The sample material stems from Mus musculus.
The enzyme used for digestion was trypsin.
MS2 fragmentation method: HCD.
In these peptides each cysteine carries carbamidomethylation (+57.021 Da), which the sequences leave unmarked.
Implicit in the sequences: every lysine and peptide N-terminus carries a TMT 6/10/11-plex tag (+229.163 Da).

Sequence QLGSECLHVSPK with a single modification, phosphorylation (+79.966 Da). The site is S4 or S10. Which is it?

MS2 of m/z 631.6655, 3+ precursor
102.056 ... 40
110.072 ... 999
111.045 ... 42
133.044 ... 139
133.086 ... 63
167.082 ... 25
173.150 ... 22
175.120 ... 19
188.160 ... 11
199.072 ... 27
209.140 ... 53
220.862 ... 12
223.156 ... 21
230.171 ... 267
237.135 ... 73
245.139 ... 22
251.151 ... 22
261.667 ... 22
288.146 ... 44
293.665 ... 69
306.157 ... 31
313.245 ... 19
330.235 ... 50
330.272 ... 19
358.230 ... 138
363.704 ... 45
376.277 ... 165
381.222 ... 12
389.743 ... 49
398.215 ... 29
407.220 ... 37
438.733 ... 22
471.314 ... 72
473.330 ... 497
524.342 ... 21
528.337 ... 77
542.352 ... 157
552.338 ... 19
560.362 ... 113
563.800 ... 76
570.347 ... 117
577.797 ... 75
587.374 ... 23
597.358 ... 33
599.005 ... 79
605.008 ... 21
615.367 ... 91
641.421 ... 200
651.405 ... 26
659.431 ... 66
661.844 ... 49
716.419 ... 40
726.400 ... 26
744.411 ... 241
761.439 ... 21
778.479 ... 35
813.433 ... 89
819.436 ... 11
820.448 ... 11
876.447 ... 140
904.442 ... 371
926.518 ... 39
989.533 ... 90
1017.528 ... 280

The site is S10, that is, QLGSECLHVS[+79.9663]PK. Looking at b5 at 744.411, b6 at 904.442 and b7 at 1017.528, the match is with S10, not with S4.

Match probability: 99%
Fragment matches: y1 +K at 376.277 | y2 +P at 473.330 | y5++ +HVS[+79.9663] at 438.733 | y6 +L at 989.533 | b1 +Q at 358.230 | b2 +L at 471.314 | b3 +G at 528.337 | b4 +S at 615.367 | b5 +E at 744.411 | b6 +C at 904.442 | b7 +L at 1017.528 | b8++ +H at 577.797 | y3-H3PO4 at 542.352 | y4-H3PO4 at 641.421 | y5-H3PO4 at 778.479 | y5-H3PO4++ at 389.743 | b4-H2O at 597.358 | b5-H2O at 726.400 | b10-H3PO4++ at 661.844 | a1 at 330.235 | a4 at 587.374 | a5 at 716.419 | a6 at 876.447 | precursor-H3PO4+++ at 599.005 | int. HV-CO at 209.140 | int. LH-CO at 223.156 | int. HV at 237.135 | int. LH at 251.151 | E immonium at 102.056 | H immonium at 110.072 | C(cam) immonium at 133.044 | tag ion at 230.171